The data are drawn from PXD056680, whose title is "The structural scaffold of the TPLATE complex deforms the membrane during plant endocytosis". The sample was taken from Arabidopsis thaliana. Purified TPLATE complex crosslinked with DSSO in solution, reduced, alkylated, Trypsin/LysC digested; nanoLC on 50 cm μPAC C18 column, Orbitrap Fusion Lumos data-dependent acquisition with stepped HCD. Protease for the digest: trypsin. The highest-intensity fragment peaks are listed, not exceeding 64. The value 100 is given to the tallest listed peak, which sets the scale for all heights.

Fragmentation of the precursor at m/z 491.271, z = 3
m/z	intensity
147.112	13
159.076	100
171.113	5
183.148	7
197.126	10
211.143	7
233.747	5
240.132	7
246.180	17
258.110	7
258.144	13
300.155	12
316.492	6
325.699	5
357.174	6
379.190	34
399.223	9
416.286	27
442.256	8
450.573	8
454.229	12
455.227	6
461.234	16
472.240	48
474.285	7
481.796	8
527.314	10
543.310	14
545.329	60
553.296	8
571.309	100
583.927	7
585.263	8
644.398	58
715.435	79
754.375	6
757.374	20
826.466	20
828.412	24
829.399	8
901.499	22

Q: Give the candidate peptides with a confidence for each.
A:
1. KEDVVE[Carbamidomethyl]AVEGIVK | 90%

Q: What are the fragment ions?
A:
147.112,y1
171.113,internal AV
240.132,b2-18
246.180,y2
258.110,internal E[Carbamidomethyl]A
258.144,b2
300.155,internal AVE
357.174,internal VE[Carbamidomethyl]A
379.190,b6^2
399.223,internal VEGI
416.286,y4
454.229,b4-18
472.240,b4
527.314,y5-18
543.310,a5
545.329,y5
553.296,b5-18
571.309,b5
644.398,y6
715.435,y7
757.374,b6
828.412,b7
901.499,y8